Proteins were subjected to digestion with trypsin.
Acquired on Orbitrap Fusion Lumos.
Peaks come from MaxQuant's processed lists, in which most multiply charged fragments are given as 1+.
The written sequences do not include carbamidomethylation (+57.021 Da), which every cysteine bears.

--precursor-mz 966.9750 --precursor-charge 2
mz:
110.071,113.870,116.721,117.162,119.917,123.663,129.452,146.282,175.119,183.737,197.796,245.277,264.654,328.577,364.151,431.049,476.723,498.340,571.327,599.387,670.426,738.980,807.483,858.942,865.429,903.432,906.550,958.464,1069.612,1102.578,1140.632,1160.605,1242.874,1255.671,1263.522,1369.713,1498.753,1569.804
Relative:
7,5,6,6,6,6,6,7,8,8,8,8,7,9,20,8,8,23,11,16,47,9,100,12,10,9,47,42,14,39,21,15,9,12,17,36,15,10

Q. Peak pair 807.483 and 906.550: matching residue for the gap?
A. The distance between the peaks is 99.067, which fits the residue mass of valine (V), 99.068.

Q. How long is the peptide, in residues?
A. 17 residues.

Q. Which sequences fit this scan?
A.
- SEFAENDAYVHATPLIR	0.99

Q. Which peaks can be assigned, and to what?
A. 110.071: immonium H | 175.119: y1 | 364.151: b3 | 498.340: y4 | 599.387: y5 | 670.426: y6 | 807.483: y7 | 858.942: y15++ | 906.550: y8 | 958.464: p-NH3++ | 1069.612: y9 | 1140.632: y10 | 1255.671: y11 | 1263.522: b11 | 1369.713: y12 | 1498.753: y13 | 1569.804: y14

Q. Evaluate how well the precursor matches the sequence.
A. The error is -1.2 ppm, given a calculated m/z of 966.9761.

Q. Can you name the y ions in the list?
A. y1, y4, y5, y6, y7, y8, y9, y10, y11, y12, y13, y14 and y15.

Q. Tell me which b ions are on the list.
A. b3 and b11.